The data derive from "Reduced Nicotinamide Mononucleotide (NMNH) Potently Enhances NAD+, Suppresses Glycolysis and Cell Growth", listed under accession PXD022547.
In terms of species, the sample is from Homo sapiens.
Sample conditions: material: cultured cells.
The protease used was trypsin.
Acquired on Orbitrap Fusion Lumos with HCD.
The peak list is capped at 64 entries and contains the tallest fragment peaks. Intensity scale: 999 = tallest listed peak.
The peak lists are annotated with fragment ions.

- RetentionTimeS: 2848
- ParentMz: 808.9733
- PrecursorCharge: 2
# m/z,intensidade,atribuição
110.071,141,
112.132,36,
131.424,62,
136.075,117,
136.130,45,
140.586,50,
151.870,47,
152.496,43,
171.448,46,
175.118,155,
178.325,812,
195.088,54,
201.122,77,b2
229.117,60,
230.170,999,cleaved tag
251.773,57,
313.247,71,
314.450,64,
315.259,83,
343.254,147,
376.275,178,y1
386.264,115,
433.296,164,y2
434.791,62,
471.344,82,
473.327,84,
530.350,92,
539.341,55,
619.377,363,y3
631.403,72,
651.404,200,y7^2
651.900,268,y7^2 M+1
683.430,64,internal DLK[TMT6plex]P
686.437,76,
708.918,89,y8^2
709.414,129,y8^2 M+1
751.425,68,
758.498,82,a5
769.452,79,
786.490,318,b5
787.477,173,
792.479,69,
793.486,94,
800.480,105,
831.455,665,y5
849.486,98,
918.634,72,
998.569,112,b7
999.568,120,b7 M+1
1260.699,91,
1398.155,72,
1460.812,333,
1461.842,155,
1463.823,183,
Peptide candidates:
  TVDLK[TMT6plex]PDWGK[TMT6plex] (almost certain)
Molecular formula: C69[13C]8H123N15[15N]2O20
Monoisotopic mass: 1615.9339 Da
Mass error: -1.2 ppm
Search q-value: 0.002
Taxon: Homo sapiens